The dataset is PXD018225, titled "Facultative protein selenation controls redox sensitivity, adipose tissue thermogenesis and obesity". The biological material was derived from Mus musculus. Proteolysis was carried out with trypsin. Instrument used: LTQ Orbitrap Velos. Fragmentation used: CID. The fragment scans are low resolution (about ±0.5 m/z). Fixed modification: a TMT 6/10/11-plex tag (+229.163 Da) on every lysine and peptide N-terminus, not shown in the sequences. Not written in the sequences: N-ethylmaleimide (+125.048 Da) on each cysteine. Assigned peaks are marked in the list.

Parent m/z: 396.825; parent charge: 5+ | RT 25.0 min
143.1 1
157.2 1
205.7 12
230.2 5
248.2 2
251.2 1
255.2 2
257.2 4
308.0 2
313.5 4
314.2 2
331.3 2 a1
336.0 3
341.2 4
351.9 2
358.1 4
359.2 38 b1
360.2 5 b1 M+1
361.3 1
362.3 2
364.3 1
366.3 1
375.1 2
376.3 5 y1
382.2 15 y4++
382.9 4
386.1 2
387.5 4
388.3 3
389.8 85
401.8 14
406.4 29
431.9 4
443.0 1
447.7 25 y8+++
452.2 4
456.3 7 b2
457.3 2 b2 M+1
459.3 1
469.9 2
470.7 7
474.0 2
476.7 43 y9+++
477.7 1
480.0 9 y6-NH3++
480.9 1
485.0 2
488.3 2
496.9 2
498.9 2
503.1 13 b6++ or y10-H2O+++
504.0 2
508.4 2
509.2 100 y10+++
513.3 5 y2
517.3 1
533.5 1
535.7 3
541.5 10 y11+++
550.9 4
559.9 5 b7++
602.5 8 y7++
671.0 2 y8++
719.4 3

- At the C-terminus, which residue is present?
  Lysine, i.e. K.

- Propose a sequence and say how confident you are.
  EPPSHCLVHLHK 99%